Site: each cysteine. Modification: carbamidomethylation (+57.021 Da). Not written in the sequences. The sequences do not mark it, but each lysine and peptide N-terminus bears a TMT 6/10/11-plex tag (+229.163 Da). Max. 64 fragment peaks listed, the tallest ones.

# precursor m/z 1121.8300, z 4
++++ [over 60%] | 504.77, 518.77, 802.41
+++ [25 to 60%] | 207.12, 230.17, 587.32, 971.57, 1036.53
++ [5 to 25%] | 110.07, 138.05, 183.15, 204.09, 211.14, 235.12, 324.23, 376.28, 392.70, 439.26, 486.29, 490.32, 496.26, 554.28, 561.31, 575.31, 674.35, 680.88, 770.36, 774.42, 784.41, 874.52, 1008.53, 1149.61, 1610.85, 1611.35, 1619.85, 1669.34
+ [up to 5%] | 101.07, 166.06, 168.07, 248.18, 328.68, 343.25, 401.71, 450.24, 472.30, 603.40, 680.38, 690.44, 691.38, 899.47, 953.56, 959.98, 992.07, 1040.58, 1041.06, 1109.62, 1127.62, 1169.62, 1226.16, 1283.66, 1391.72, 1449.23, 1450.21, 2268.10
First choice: IEDSQPHIPLIDDTDLEEDAALKQNSS[+79.9663]PPSSLNK - 0.90; or IEDSQPHIPLIDDTDLEEDAALKQNS[+79.9663]SPPSSLNK - 0.05
Elemental formula: C182[13C]12H315N45[15N]3O70P; Calculated monoisotopic mass: 4483.2616 Da; Precursor error: +6.5 ppm; Cleavages seen: 16 of 33; Species: Mus musculus; Measured neutral mass: 4483.291 Da; Order not fixed by the main ion series: P9-L10, I11-D15, L16-S27, P29-S30
Ion assignments for the first candidate: b5 (802.41); b7++ (518.77); internal PH-CO (207.12); y7 (971.57); tag ion (230.17); b7 (1036.53); b3 (587.32); b8++ (575.31); internal IP (211.14); internal PH (235.12); imm. H (110.07); y1 (376.28); b8 (1149.61); internal IP-CO (183.15); y2 (490.32); b4 (674.35); a5 (774.42); y6 (874.52); internal PLID (439.26); internal PLIDD (554.28); a7 (1008.53); b5-H2O (784.41); y7++ (486.29); internal IPL (324.23); b10++ isotope (680.88); y4 (690.44); b15++ (959.98); b10++ (680.38); b2 (472.30); y7-H2O (953.56); b1 (343.25); y3 (603.40); y9-H3PO4 (1127.62); imm. Q (101.07); b6 (899.47); y19++ (1283.66)

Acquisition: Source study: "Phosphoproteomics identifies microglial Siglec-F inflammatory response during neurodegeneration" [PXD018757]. The origin of the sample is Mus musculus. The sample: method: TMT labelled, phosphopeptide enrichment, LC-MS/MS. The digesting enzyme was trypsin. Method used for fragmentation: HCD.